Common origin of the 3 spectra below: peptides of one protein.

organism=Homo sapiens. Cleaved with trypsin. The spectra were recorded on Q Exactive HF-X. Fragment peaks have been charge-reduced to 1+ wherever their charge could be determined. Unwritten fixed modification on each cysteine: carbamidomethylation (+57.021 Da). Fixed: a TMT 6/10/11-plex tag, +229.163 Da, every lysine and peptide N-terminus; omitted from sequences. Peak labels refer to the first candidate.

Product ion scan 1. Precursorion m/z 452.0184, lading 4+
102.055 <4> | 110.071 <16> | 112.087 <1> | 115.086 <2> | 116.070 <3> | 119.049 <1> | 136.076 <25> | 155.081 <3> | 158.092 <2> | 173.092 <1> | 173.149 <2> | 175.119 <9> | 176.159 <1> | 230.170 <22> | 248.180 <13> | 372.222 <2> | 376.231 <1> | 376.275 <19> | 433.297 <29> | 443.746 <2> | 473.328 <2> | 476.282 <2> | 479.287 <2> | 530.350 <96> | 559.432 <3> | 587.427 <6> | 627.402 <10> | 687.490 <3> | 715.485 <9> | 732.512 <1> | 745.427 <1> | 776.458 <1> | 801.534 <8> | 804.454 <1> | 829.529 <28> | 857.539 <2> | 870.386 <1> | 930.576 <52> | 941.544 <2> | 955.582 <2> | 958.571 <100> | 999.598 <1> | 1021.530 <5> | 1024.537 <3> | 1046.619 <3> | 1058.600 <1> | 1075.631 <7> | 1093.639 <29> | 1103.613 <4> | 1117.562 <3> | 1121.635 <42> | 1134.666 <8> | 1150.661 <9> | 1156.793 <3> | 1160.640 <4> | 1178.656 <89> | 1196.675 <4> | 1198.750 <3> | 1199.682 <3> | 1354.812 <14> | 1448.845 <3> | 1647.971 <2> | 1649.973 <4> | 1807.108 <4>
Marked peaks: 376.275 -> y1, 433.297 -> y2, 530.350 -> y3, 627.402 -> y4, 587.427 -> b1, 715.485 -> b2, 829.529 -> b3, 958.571 -> b4, 1121.635 -> b5, 1178.656 -> b6, 941.544 -> b4-NH3, 1160.640 -> b6-H2O, 559.432 -> a1, 687.490 -> a2, 801.534 -> a3, 930.576 -> a4, 1093.639 -> a5, 1150.661 -> a6, 155.081 -> internal GP, 102.055 -> Imm-E, 136.076 -> Imm-Y, 230.170 -> intact tag
ID: KQNEYGPPGK [very strong]

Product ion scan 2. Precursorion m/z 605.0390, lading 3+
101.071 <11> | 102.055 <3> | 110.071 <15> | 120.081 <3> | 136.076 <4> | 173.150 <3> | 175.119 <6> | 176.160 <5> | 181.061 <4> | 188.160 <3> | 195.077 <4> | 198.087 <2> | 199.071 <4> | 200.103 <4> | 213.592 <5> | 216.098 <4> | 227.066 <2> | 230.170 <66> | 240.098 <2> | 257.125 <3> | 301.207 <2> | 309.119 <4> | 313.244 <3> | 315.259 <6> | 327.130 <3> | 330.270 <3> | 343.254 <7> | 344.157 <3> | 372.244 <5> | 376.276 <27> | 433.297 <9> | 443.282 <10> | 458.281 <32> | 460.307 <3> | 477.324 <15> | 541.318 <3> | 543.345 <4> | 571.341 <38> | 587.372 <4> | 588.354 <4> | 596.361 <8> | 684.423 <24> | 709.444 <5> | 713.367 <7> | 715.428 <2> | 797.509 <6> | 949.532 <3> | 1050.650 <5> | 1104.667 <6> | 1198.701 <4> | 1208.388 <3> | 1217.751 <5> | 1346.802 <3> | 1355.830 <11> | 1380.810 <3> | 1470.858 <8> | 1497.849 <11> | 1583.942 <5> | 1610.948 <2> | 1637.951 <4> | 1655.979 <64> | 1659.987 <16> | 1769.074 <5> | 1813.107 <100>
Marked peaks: 376.276 -> y1, 433.297 -> y2, 596.361 -> y3, 709.444 -> y4, 1355.830 -> y8, 1470.858 -> y9, 343.254 -> b1, 458.281 -> b2, 1104.667 -> b6, 1217.751 -> b7, 1380.810 -> b8, 315.259 -> a1, 1813.107 -> precursor, 136.076 -> Imm-Y, 230.170 -> intact tag
ID: IDSTTKLYGK [very strong]

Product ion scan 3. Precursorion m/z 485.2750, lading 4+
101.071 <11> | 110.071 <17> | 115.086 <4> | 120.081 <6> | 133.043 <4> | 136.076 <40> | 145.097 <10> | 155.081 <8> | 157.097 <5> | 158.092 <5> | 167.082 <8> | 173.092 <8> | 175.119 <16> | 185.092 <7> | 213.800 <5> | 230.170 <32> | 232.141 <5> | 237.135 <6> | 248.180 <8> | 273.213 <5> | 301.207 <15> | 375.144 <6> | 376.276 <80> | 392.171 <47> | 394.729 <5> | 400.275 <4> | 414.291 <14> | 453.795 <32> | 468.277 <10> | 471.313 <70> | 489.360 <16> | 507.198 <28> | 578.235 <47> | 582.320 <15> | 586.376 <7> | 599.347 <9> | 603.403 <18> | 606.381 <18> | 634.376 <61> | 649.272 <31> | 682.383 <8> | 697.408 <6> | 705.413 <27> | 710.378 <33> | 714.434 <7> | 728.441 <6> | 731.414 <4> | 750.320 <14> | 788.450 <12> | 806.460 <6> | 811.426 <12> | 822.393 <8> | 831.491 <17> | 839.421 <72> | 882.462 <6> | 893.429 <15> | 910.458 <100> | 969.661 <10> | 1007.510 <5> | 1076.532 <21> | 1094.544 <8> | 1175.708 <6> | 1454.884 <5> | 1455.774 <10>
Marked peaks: 376.276 -> y1, 489.360 -> y2, 603.403 -> y3, 468.277 -> b2, 582.320 -> b3, 710.378 -> b4, 839.421 -> b5, 910.458 -> b6, 1007.510 -> b7, 1094.544 -> b8, 586.376 -> y3-NH3, 714.434 -> y4-NH3, 822.393 -> b5-NH3, 893.429 -> b6-NH3, 1076.532 -> b8-H2O, 682.383 -> a4, 811.426 -> a5, 882.462 -> a6, 101.071 -> Imm-Q, 110.071 -> Imm-H, 230.170 -> intact tag
ID: THNQEAPSLQNIK [very strong]

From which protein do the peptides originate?
Calcium-activated chloride channel regulator 4 (CLCA4, Q14CN2).

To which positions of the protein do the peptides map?
KQNEYGPPGK (142-151), IDSTTKLYGK (212-221), THNQEAPSLQNIK (254-266).

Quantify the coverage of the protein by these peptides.
4% of the protein: 33 of 919 residues.